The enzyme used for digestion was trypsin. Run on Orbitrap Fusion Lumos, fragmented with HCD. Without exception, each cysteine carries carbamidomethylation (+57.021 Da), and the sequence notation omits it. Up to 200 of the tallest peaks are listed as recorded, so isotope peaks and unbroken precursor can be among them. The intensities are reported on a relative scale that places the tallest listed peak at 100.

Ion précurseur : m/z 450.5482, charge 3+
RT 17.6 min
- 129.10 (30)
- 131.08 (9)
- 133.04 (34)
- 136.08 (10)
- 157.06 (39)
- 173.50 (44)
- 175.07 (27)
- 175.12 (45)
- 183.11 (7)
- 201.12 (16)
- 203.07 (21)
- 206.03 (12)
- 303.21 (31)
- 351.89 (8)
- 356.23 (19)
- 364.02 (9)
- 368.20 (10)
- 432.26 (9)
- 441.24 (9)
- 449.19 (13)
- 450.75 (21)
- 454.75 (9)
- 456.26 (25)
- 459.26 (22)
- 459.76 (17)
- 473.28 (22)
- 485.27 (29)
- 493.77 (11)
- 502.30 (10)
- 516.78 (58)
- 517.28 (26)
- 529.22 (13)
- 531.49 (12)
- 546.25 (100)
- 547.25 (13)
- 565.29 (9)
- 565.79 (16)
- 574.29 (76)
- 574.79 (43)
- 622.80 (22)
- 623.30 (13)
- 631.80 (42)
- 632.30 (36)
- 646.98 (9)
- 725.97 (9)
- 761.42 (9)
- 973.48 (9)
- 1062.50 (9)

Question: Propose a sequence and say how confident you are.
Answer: SDDN[+0.9840]RESLEKR (firm, 99%)

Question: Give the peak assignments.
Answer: y1 175.12; y2 303.21; y3 432.26; y6 761.42; y7^2+ 459.26; y8^2+ 516.78; y9^2+ 574.29; y10^2+ 631.80; b2 203.07; y9-H2O^2+ 565.29; y10-H2O^2+ 622.80; a2 175.07; int(SL-H2O) 183.11; int(SL) 201.12; y7^2+ iso1 459.76; y8^2+ iso1 517.28; y9^2+ iso1 574.79; y10-H2O^2+ iso1 623.30; y10^2+ iso1 632.30

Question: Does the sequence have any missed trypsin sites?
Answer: Yes, 2: after R5 and K10.